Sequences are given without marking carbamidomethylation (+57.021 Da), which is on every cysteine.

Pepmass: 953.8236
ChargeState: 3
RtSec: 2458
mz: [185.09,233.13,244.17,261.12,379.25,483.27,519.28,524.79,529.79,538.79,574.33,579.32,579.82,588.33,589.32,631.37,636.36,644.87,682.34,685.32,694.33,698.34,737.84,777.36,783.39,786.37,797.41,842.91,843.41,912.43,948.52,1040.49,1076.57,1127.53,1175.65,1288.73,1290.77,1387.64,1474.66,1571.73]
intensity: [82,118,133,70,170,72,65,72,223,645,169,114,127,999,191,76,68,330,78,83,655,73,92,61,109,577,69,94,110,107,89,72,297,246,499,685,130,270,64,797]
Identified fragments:
185.09,internal PS
233.13,internal PY-28
244.17,y(2)
261.12,internal PY
379.25,b(3)
519.28,y(5)
529.79,b(9)-18^2
538.79,b(9)^2
579.32,b(10)-18^2
579.82,b(10)-18^2 isotope
588.33,b(10)^2
636.36,b(11)-17^2
644.87,b(11)^2
682.34,y(6)
685.32,y(12)-18^2
694.33,y(12)^2
698.34,internal PIEETQ
737.84,y(13)^2
777.36,y(14)-18^2
783.39,y(7)
786.37,y(14)^2
842.91,y(15)^2
843.41,y(15)^2 isotope
912.43,y(8)
948.52,b(8)
1040.49,y(9)
1076.57,b(9)
1127.53,y(10)
1175.65,b(10)
1288.73,b(11)
1387.64,y(12)
1571.73,y(14)
Candidate sequences:
1. KLHPIEETQVIPSPYSQETYSSTPK, 99%
Modified residues: none
Theoretical neutral mass: 2858.4338 Da
Residues the ladder does not order: K1-H3, P4-T8, P14-Y15, S21-T23, P24-K25

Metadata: Origin (species): Homo sapiens. Proteins were cut into peptides with trypsin. Ion dissociation was performed by HCD.